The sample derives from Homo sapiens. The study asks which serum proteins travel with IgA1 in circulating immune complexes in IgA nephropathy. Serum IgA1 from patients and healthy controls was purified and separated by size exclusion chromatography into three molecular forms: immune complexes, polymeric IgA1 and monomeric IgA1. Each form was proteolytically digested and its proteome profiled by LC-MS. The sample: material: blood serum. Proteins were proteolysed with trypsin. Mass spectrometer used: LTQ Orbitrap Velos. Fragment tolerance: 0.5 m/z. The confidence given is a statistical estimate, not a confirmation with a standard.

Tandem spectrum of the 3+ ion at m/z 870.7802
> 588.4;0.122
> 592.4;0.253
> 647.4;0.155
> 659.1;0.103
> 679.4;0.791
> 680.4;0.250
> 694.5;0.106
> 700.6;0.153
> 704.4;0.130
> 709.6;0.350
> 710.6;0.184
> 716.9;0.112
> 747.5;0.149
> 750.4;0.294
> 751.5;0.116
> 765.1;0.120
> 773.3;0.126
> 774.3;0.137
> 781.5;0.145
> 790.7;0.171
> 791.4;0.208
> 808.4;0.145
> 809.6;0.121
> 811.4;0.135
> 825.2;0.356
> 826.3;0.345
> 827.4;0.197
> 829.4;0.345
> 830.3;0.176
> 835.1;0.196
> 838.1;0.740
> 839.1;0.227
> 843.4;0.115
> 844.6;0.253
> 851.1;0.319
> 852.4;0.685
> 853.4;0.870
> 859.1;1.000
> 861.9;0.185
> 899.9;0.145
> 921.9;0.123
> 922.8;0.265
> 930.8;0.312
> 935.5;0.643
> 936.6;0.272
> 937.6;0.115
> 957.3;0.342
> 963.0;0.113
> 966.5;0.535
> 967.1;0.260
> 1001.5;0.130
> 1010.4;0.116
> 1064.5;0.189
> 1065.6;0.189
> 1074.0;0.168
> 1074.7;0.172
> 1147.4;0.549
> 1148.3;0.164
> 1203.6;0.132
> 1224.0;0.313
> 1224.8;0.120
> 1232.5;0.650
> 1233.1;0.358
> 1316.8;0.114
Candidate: DKAQNLYQELLTQEGQASFQGLK isolated at M+1, more likely than not / DKAQNLYQELLTQ(+0.98)EGQASFQGLK, less likely / DKAQNLYQELLTQEGQ(+0.98)ASFQGLK, less likely
Neutral mass: 2609.319 Da (M+1 peak)
Ion assignments (top candidate):
679.4 → y6
838.1 → b14^2
1232.5 → b22^2
935.5 → y9
1147.4 → b20^2
966.5 → b17^2
825.2 → y15^2
709.6 → b12^2
930.8 → b16^2
750.4 → y7
936.6 → y9+i
592.4 → y5
680.4 → y6+i
1064.5 → y10
647.4 → y12^2
700.6 → b12-H2O^2
1203.6 → b10
751.5 → y7+i
1316.8 → b11
659.1 → b11^2